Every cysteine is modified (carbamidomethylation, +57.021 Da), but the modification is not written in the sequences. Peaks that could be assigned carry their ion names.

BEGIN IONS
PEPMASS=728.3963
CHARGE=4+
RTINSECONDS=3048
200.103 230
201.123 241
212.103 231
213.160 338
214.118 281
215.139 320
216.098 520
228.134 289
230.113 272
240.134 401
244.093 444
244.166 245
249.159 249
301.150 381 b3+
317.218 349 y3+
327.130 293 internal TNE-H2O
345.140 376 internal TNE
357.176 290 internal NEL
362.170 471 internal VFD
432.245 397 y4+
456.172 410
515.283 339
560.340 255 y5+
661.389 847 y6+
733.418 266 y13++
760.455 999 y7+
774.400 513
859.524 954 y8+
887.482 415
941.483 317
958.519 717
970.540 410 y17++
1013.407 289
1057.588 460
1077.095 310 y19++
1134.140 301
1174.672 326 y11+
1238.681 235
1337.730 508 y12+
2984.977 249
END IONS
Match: TAQTNELNVFDVLKYDTVVVTKDAVK (strong)
Theoretical neutral mass: 2909.5386 Da | Intensity explained: 47% | From protein: Large ribosomal subunit protein uL4 (rplD, C7GD04) | Observed mass: 2909.556 Da | Residues whose order the peaks leave open: T1-Q3, T4-L7, N8-V9, F10-L13, D16-V18, A24-K26

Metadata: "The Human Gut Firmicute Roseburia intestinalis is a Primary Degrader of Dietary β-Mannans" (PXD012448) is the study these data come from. This one is from Roseburia intestinalis L1-82. Mid-exponential cultures; bead-beating lysis, TCA precipitation, SDS-PAGE cut into five slices, in-gel tryptic digestion, C18 ZipTip desalting; nanoLC-MS/MS on Q Exactive; MaxQuant label-free quantification. The sample: strain: L1-82; genome: PRJNA30005; medium: YCFA with 0.5% acetylated galactoglucomannan; time: mid-exponential phase. Cleaved with trypsin. Spectra from Q Exactive, fragmentation method HCD.